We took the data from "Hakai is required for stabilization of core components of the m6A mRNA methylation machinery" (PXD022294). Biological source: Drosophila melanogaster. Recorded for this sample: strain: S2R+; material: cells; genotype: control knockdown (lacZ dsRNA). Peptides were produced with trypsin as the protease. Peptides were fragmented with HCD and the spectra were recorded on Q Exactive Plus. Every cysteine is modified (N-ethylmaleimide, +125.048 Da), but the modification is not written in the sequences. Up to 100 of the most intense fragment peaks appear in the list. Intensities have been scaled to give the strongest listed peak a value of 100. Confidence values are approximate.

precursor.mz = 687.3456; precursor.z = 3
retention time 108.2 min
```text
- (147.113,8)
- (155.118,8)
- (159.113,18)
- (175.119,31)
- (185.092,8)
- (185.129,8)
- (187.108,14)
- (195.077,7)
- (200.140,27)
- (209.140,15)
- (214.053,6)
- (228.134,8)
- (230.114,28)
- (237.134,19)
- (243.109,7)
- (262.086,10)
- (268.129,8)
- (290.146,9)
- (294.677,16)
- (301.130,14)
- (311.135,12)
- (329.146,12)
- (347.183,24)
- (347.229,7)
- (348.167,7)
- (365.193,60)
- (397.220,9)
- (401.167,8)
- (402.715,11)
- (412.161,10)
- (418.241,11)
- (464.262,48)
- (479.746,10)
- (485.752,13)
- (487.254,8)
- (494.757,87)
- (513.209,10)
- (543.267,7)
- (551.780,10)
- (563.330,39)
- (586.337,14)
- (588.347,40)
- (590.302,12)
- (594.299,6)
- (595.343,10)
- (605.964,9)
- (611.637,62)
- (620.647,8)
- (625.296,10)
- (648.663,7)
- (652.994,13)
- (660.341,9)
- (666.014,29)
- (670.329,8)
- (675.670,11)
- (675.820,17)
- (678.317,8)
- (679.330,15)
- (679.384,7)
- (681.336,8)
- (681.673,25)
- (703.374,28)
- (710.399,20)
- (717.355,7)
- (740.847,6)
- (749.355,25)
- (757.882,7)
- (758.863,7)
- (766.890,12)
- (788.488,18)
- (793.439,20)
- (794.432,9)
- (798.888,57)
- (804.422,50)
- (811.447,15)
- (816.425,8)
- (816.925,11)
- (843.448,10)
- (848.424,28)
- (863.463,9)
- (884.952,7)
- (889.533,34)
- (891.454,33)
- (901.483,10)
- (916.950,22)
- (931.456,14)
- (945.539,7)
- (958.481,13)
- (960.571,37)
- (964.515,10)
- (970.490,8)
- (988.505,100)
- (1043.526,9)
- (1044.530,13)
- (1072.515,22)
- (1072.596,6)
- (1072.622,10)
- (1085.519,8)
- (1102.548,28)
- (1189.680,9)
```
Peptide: NLHVVFTM(+15.99)NPSTDGLKDR (99%)
PTMs: oxidation on M8
Chemical formula: C88H142N26O29S
Calculated monoisotopic mass: 2059.0157 Da
Bonds covered: 15 of 17
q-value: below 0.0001
Organism: Drosophila melanogaster
Precursor neutral mass: 2059.015 Da
Ion assignments:
175.119,y1
290.146,y2
418.241,y3
588.347,y5
294.677,y5²⁺
703.374,y6
804.422,y7
402.715,y7²⁺
891.454,y8
988.505,y9
494.757,y9²⁺
1102.548,y10
551.780,y10²⁺
625.296,y11²⁺
675.820,y12²⁺
749.355,y13²⁺
798.888,y14²⁺
848.424,y15²⁺
916.950,y16²⁺
611.637,y16³⁺
228.134,b2
365.193,b3
464.262,b4
563.330,b5
710.399,b6
811.447,b7
958.481,b8
479.746,b8²⁺
1072.515,b9
679.330,b12²⁺
970.490,y9-H2O
485.752,y9-H2O²⁺
1085.519,y10-NH3
543.267,y10-NH3²⁺
717.355,y13-CH4SO²⁺
740.847,y13-NH3²⁺
766.890,y14-CH4SO²⁺
816.425,y15-CH4SO²⁺
884.952,y16-CH4SO²⁺
347.183,b3-H2O
348.167,b3-NH3
793.439,b7-H2O
397.220,b7-H2O²⁺
670.329,b12-H2O²⁺
200.140,a2
1044.530,a9
666.014,parent-CH4SO³⁺
681.336,parent-H2O³⁺
681.673,parent-NH3³⁺
185.092,internal PS
209.140,internal HV-CO
237.134,internal HV
262.086,internal M(+15.99)N
401.167,internal PSTD
816.925,y15-CH4SO²⁺ 13C